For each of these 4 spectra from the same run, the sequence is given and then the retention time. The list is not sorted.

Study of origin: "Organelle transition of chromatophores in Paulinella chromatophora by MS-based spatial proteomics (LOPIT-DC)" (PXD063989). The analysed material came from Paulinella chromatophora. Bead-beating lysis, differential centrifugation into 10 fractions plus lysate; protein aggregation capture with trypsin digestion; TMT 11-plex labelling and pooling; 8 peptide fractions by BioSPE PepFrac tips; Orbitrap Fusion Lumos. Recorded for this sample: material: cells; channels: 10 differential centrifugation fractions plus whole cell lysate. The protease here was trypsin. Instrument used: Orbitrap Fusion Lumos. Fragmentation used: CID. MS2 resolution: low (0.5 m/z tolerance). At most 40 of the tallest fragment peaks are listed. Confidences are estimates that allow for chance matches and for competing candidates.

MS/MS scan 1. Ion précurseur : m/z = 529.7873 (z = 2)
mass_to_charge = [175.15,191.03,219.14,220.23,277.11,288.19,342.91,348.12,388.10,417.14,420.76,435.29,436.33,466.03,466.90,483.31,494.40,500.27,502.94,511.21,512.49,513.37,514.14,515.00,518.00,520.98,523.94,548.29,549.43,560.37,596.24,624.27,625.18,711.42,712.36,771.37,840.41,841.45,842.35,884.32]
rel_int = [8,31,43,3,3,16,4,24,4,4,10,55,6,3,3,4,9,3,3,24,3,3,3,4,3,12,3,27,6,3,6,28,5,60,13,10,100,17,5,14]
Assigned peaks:
840.41,y6
711.42,y5
435.29,y3
219.14,b2
191.03,a2
624.27,b5
548.29,y4
511.21,b4
348.12,b3
841.45,y6 isotope
288.19,y2
884.32,b7
712.36,y5 isotope
520.98,parent-H2O 2+
420.76,y6 2+
771.37,b6
494.40,y7 2+
175.15,y1
596.24,a5
436.33,y3 isotope
549.43,y4 isotope
625.18,b5 isotope
483.31,a4
Match: AFEYIFIR
Confidence: 99%
RT (min): 85.7

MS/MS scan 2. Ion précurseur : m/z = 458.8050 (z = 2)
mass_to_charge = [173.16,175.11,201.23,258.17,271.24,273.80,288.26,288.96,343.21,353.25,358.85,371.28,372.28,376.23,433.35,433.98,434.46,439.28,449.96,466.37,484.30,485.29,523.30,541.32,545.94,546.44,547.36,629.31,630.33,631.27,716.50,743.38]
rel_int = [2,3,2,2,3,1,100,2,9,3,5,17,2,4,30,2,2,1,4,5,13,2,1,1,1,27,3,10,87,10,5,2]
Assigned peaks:
433.35,y2
546.44,y3
371.28,b4
484.30,b5
343.21,a4
466.37,b5-H2O
358.85,y5 2+
716.50,y5
449.96,parent-H2O 2+
376.23,y1
353.25,b4-H2O
547.36,y3 isotope
258.17,b3
201.23,b2
173.16,a2
485.29,b5 isotope
372.28,b4 isotope
541.32,b6
Match: SIGILGK[TMT6plex]
Confidence: 99%
RT (min): 60.0

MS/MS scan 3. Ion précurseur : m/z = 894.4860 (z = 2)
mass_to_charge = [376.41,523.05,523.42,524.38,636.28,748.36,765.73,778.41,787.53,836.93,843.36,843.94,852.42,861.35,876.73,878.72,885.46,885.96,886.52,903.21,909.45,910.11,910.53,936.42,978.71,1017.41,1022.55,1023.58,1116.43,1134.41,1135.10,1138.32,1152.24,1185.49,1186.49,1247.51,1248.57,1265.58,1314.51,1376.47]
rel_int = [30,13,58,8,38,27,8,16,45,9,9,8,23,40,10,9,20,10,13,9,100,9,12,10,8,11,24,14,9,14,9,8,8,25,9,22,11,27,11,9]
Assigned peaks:
909.45,y6
523.42,y2
787.53,y12 2+
861.35,b8-H2O
636.28,y3
376.41,y1
1265.58,b12
748.36,b7-H2O or y4-NH3
1185.49,y8
1022.55,y7
852.42,y5
1247.51,b12-H2O
885.46,parent-H2O 2+
1134.41,b11-H2O
1314.51,y9
1248.57,b12-H2O isotope
936.42,b9
1186.49,y8 isotope
524.38,y2 isotope
1152.24,b11
843.94,y13 2+
Match: TITGTEYLGSEIFK[TMT6plex]
Confidence: 99%
RT (min): 95.0

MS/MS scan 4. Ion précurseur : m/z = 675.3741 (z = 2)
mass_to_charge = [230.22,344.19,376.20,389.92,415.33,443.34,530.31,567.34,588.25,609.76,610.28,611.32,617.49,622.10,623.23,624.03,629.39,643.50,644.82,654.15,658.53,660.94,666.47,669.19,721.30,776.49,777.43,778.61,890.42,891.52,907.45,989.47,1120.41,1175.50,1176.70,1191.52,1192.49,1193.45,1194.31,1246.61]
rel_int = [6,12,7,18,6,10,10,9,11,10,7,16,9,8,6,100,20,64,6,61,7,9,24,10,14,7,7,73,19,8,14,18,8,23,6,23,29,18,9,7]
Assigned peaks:
666.47,parent-H2O 2+
1175.50,b11
629.39,b5
890.42,b8 or y9-NH3
989.47,b9 or y10-NH3
611.32,b5-H2O
721.30,y7
907.45,y9
344.19,b2
530.31,b4
443.34,b3
776.49,b6
415.33,a3
1176.70,b11 isotope
Match: [TMT6plex]-GGVSVFGGVGER
Confidence: 99%
RT (min): 58.4